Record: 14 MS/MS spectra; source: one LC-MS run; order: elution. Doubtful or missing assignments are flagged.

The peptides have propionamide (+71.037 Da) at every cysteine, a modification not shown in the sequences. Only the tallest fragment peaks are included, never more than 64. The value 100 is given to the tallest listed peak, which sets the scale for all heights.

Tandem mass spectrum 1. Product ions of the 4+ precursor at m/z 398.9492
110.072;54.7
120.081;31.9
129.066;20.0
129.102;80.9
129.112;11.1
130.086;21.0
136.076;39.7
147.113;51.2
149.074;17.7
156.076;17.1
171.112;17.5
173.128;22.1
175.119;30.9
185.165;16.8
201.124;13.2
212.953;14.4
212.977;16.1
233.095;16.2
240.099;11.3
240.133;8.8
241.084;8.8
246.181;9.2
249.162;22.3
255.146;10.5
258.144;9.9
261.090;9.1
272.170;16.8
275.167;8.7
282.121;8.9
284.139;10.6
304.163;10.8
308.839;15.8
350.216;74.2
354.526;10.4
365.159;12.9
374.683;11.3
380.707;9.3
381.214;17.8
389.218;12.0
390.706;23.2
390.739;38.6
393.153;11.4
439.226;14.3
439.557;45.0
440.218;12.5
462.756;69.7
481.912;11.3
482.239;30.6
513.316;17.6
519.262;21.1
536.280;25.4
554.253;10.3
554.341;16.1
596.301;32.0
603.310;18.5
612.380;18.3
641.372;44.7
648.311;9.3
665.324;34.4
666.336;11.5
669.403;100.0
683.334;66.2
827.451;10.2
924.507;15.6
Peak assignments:
175.12: y1
272.17: y2
249.16: y4²⁺
554.34: y5
641.37: y6
827.45: y7
924.51: y8
462.76: y8²⁺
308.84: y8³⁺
354.53: y9³⁺
603.31: y11²⁺
255.15: y2-NH3
282.12: int SGH
110.07: imm. H
129.11: imm. R
Assignment: MQQSGHPWSGPKPR (confidence 0.99)
PTMs: none; Order not shown by the fragments: M1-Q3, S4-G5, P11-K12

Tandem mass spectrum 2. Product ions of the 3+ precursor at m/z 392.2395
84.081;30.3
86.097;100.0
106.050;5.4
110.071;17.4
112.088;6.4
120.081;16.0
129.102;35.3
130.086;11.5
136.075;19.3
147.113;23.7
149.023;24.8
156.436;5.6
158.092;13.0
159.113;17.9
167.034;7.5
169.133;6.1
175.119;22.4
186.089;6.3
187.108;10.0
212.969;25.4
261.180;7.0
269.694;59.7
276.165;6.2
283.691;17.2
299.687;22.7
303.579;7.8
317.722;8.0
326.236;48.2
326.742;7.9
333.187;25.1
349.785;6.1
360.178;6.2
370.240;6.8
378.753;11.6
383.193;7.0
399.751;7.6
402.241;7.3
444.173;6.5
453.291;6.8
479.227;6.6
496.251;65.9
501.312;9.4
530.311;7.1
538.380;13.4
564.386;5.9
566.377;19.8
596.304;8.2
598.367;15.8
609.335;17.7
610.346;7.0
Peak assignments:
175.12: y1
276.17: y2
333.19: y3
496.25: y4
609.34: y5
453.29: b4
566.38: b5
283.69: b5²⁺
158.09: y1-NH3
479.23: y4-NH3
538.38: a5
84.08: imm. K-NH3
86.10: imm. L/I
112.09: imm. R-NH3
136.08: imm. Y
Assignment: RKPALIYGTR (confidence 0.99)
PTMs: none; Order not shown by the fragments: R1-A4

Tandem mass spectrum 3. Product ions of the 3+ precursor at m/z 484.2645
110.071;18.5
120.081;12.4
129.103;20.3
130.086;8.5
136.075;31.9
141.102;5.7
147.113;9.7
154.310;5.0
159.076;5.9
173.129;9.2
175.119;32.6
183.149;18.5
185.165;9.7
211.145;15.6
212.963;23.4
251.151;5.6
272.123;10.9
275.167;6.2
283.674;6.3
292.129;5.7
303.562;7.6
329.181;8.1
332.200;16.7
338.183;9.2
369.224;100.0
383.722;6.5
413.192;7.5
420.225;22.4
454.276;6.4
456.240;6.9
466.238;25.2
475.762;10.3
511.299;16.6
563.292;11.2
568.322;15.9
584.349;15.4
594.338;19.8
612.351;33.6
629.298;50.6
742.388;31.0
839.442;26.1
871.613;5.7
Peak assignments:
175.12: y1
338.18: y2
466.24: y3
629.30: y4
742.39: y5
839.44: y6
420.23: y6²⁺
454.28: b4
511.30: b5
612.35: b6
594.34: b6-H2O
584.35: a6
159.08: int GT
183.15: int PI-CO
211.15: int PI
292.13: int YQ
136.08: imm. Y
Assignment: RPISGTPLYQYR (confidence 0.99)
PTMs: none; Order not shown by the fragments: R1-S4

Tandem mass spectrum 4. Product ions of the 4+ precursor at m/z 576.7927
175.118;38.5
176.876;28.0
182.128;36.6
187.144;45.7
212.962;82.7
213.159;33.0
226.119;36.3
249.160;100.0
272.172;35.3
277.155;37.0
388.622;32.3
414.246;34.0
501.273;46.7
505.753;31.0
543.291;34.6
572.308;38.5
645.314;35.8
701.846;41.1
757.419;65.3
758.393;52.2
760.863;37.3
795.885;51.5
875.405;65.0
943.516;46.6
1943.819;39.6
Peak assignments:
175.12: y1
272.17: y2
414.25: y4
501.27: y5
572.31: y6
543.29: b5
795.89: b17²⁺
Assignment: FPAQVPSAHQPSASGGAAAASAAPR (confidence 0.90)
PTMs: none; Order not shown by the fragments: F1-V5, P6-A17

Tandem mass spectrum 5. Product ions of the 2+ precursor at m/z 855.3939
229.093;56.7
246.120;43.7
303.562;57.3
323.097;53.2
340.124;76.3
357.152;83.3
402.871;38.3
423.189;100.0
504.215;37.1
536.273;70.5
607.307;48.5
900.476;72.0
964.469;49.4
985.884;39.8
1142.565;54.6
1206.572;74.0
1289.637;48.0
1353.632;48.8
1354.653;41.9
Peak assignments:
423.19: y3
536.27: y4
607.31: y5
964.47: y8
1206.57: y10
1353.63: y11
229.09: b2
357.15: b3
504.22: b4
1142.57: y10-CH4SO
1289.64: y11-CH4SO
340.12: b3-NH3
Assignment: NNQFNQDELALM(+15.99)EK (confidence 0.99)
PTMs: oxidation on M12; Order not shown by the fragments: N5-Q6, D7-L9, M12-K14

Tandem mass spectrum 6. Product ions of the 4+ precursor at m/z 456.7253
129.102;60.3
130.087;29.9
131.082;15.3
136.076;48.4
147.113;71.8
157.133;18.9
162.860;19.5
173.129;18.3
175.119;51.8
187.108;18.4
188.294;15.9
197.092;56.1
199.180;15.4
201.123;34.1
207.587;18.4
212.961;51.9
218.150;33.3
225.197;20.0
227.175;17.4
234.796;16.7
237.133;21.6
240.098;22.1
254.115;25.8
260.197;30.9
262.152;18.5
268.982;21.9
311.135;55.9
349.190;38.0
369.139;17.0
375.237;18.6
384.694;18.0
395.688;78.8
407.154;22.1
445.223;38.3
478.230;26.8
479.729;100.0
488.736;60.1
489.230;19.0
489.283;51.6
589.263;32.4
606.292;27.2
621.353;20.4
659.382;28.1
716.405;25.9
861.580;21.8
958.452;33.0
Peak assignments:
147.11: y1
218.15: y2
349.19: y3
478.23: y4
606.29: y5
237.13: b2
395.69: b7²⁺
445.22: b8²⁺
488.74: b9²⁺
129.10: y1-H2O
130.09: y1-NH3
201.12: y2-NH3
589.26: y5-NH3
958.45: b9-H2O
479.73: b9-H2O²⁺
187.11: int VS
Assignment: VHMGHLDVSLEQEMAK (confidence 0.99)
PTMs: none; Order not shown by the fragments: V1-H2, M3-D7, L10-E11

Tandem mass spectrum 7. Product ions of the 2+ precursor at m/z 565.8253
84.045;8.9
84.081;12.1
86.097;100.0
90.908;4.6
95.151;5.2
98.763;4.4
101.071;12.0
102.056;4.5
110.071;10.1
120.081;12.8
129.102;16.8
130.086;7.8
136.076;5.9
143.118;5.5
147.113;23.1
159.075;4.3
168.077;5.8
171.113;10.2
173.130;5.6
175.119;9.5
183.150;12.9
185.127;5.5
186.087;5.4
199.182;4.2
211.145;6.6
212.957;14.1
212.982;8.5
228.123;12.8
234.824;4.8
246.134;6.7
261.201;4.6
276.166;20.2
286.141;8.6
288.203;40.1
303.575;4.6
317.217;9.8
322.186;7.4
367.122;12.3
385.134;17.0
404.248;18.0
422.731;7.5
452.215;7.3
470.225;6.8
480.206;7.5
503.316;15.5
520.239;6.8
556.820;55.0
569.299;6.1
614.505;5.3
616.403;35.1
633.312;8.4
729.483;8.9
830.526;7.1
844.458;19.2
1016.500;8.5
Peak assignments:
147.11: y1
317.22: y3
404.25: y4
503.32: y5
616.40: y6
729.48: y7
830.53: y8
186.09: b2
129.10: y1-H2O
130.09: y1-NH3
168.08: b2-H2O
385.13: b4-NH3
101.07: a1
556.82: precursor-H2O²⁺
143.12: int GL-CO
171.11: int GL
84.05: imm. Q-NH3
84.08: imm. K-NH3
86.10: imm. L/I
Assignment: QGDTILVSGLK (confidence 0.99)
PTMs: none; Order not shown by the fragments: Q1-G2, G9-L10

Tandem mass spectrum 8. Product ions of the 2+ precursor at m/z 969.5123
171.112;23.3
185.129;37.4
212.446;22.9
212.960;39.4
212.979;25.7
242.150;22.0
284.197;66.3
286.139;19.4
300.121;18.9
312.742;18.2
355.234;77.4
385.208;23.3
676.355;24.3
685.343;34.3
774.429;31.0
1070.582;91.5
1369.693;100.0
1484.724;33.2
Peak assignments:
774.43: y7
1070.58: y10
1369.69: y13
685.34: y13²⁺
1484.72: y14
185.13: b2
284.20: b3
355.23: b4
171.11: int AV
242.15: int AVA
286.14: int AVD
385.21: int VAVD
Assignment: LAVAVDPSDPQAVQASIEK (confidence 0.90)
PTMs: none; Order not shown by the fragments: L1-A2, P7-D9, P10-A12, V13-K19

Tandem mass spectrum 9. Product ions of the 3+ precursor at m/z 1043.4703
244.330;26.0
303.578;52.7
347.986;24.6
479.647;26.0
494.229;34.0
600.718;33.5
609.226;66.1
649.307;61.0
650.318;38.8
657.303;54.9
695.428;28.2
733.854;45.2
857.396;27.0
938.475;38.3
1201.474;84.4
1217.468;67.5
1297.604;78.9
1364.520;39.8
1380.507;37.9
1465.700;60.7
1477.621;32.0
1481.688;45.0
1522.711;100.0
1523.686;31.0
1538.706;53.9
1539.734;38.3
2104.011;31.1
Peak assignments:
494.23: y4
857.40: y7
1297.60: y11
649.31: y11²⁺
1465.70: y13
1522.71: y14
1217.47: b11
609.23: b11²⁺
1380.51: b12
600.72: b11-NH3²⁺
Assignment: NSMHVDM(+15.99)ADEAYLIGPAPSQQSYLSMEK (confidence 0.55); NSM(+15.99)HVDMADEAYLIGPAPSQQSYLSMEK (confidence 0.35)
The fragments leave the site open.

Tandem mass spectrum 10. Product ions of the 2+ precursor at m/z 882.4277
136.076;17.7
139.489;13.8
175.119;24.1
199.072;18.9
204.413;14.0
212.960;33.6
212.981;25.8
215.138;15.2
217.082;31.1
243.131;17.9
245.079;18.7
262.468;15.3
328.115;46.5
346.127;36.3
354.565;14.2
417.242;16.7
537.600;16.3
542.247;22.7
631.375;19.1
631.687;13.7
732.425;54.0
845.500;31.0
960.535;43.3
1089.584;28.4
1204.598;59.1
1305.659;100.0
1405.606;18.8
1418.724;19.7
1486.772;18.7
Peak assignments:
175.12: y1
417.24: y3
631.38: y5
732.43: y6
845.50: y7
960.54: y8
1089.58: y9
1204.60: y10
1305.66: y11
1418.72: y12
217.08: b2
346.13: b3
199.07: b2-H2O
328.12: b3-H2O
542.25: b5-H2O
215.14: int LT
243.13: int EL
245.08: int DE
Assignment: ESELTDEDITTLLER (confidence 0.99)
PTMs: none; Order not shown by the fragments: E1-S2, T11-L12, L13-E14

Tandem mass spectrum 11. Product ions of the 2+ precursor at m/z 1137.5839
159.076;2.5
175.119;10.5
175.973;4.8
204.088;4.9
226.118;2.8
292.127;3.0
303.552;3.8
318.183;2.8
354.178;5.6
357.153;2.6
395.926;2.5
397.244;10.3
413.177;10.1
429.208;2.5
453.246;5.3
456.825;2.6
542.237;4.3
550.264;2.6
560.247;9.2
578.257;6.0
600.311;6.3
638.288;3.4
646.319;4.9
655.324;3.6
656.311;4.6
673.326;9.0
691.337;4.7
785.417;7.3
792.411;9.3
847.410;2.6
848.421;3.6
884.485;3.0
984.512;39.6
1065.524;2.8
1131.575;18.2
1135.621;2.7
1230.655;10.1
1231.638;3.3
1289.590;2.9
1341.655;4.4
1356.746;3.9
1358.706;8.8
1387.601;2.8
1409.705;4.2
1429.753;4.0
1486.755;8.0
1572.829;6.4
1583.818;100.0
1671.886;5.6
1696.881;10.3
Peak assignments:
175.12: y1
984.51: y10
1131.58: y11
1230.66: y12
1358.71: y13
1429.75: y14
1486.76: y15
1583.82: y16
792.41: y16²⁺
1696.88: y17
159.08: b2
578.26: b6
691.34: b7
413.18: b5-H2O
560.25: b6-H2O
673.33: b7-H2O
550.26: a6
226.12: int PGA
318.18: int GFL
354.18: int PGAQ
453.25: int PGAQV
600.31: int PGAQVF
Assignment: SASQGFLPGAQVFPGGVLEAADR (confidence 0.90)
PTMs: none; Order not shown by the fragments: S1-A2, S3-F6, P14-D22

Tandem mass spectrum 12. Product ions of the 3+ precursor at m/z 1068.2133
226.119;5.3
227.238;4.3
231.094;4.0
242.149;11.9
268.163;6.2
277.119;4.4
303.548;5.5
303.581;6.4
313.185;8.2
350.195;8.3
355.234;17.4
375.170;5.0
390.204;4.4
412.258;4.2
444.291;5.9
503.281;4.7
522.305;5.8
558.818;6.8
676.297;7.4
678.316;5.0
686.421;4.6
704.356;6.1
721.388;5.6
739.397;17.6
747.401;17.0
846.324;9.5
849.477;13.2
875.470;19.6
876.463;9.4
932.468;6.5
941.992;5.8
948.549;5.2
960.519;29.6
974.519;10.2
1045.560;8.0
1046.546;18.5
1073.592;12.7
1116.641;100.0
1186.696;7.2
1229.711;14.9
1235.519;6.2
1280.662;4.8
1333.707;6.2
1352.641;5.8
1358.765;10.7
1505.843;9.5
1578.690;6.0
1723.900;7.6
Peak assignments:
444.29: y4
686.42: y6
849.48: y7
948.55: y8
1116.64: y10
558.82: y10²⁺
1229.71: y11
1358.77: y12
1505.84: y13
242.15: b2
355.23: b3
739.40: b7
721.39: b7-H2O
226.12: int PAG
268.16: int PAV
277.12: int FE
390.20: int ELF
Assignment: QLLPESAPAGSQEM(+15.99)ELFELPAVYEIGIVR (confidence 0.90)
PTMs: oxidation on M14; Order not shown by the fragments: Q1-L2, P4-A7, P8-L16, P20-A21, E24-I25, G26-R29
Probable co-eluting peptide: QALVQDFFLLPAQSMISVK, charge 2, m/z 1068.08; its peaks: b3 313.19, b4 412.26, y9 960.52, y15 1723.90

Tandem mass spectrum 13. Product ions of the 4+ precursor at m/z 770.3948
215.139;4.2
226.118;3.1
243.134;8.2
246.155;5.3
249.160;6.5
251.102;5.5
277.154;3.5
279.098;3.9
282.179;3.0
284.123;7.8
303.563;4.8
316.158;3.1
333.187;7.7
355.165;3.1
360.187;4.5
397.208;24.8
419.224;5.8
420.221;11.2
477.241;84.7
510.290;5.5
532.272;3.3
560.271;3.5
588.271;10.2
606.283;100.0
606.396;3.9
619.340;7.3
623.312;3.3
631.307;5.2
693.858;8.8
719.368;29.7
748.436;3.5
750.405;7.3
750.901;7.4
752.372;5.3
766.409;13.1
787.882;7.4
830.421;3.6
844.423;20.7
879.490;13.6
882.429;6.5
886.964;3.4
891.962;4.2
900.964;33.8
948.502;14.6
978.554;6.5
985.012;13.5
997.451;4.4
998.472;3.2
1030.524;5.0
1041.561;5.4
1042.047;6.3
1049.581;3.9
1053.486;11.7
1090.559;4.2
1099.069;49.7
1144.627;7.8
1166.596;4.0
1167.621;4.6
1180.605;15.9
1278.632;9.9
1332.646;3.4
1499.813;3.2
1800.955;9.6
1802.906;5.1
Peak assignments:
246.16: y2
333.19: y3
420.22: y4
477.24: y5
606.28: y6
719.37: y7
360.19: y7²⁺
882.43: y8
997.45: y9
1278.63: y12
1053.49: b9
787.88: b14²⁺
844.42: b15²⁺
900.96: b16²⁺
985.01: b18²⁺
1041.56: b19²⁺
1099.07: b20²⁺
1180.61: b21²⁺
316.16: y3-NH3
588.27: y6-H2O
631.31: y12-NH3²⁺
284.12: b3-H2O
1332.65: b12-H2O
891.96: b16-H2O²⁺
1090.56: b20-NH3²⁺
215.14: int LE-CO
226.12: int PQ
243.13: int LE
249.16: int YL-CO
251.10: int DY-CO
277.15: int YL
279.10: int DY
282.18: int LPA
397.21: int PALD
560.27: int PALDY
752.37: int PQEHFL
Assignment: DSVPQEHFLPSLSHLLPALDYLEGSSAR (confidence 0.90)
PTMs: none; Order not shown by the fragments: D1-L9, P10-H14, P17-A18, A27-R28
Probable co-eluting peptide: VVDTLGAGDTFNAAVIFSLSQGK, charge 3, m/z 770.74; its peaks: y4 419.22, y6 619.34, y7 766.41, y8 879.49, y9 978.55

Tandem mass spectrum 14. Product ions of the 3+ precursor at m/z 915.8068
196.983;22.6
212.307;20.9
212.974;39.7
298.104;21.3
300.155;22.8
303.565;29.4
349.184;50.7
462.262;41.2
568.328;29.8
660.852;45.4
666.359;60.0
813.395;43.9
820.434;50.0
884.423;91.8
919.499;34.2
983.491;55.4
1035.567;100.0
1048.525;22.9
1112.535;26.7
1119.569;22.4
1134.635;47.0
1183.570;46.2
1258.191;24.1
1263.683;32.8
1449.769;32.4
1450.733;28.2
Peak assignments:
349.18: y3
462.26: y4
666.36: y6
813.40: y7
884.42: y8
983.49: y9
1112.54: y10
1183.57: y11
1035.57: b10
1134.64: b11
1263.68: b12
1449.77: b14
919.50: y9-CH4SO
1119.57: y11-CH4SO
300.16: int GEL
Assignment: VPGPVLTLEEVEGELAEVAM(+15.99)GFLSSR (confidence 0.90)
PTMs: oxidation on M20; Order not shown by the fragments: V1-E10, G13-E14, G21-F22, S24-R26

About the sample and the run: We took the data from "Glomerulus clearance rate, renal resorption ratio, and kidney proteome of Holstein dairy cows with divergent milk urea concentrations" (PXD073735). The material is from Bos taurus. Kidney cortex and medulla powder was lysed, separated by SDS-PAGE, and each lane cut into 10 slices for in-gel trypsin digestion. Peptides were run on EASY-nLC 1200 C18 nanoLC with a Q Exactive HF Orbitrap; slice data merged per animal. Digested with trypsin. MS instrument: Q Exactive HF.